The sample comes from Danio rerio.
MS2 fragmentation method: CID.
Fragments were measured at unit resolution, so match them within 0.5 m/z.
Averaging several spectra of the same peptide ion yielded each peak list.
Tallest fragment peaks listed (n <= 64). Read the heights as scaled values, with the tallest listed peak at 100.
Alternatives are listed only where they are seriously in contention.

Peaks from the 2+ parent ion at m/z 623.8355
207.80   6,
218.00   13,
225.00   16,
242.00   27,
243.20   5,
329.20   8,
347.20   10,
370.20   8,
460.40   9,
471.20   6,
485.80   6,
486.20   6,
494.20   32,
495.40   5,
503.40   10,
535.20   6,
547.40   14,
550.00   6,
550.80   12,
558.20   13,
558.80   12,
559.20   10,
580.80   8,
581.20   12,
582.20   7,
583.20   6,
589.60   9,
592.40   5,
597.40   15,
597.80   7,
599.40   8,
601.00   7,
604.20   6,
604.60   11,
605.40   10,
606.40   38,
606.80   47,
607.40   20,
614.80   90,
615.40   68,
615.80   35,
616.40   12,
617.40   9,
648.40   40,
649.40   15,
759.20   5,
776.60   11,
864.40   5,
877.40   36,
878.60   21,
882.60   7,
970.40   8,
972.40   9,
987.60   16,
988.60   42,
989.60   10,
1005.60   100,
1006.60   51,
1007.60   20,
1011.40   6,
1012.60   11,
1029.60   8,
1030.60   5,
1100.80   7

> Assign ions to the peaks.
218.00 y2, 225.00 b2-NH3, 242.00 b2, 329.20 y3-H2O, 347.20 y3, 370.20 b3, 460.40 y4, 471.20 b4, 503.40 y9++, 547.40 y5, 581.20 b5-H2O, 599.40 b5, 614.80 precursor-H2O++, 648.40 y6, 649.40 y6 13C, 776.60 y7, 877.40 y8, 878.60 y8 13C, 882.60 b8-H2O, 987.60 y9-H2O, 1005.60 y9, 1006.60 y9 13C, 1011.40 b9-H2O, 1012.60 b9-NH3, 1029.60 b9, 1030.60 b9 13C, 1100.80 b10

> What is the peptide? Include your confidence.
IQQTQTSLEAK
Conf.: 99%

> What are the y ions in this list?
y2, y3, y4, y5, y6, y7, y8 and y9.

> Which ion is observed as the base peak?
The ion at m/z 1005.60 is y9, corresponding to the last 9 residues (QTQTSLEAK), charge 1+.

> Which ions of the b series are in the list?
b2, b3, b4, b5, b9 and b10.

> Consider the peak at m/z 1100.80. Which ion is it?
The identity of the m/z 1100.80 peak is b10: the first 10 residues (IQQTQTSLEA), charge 1+.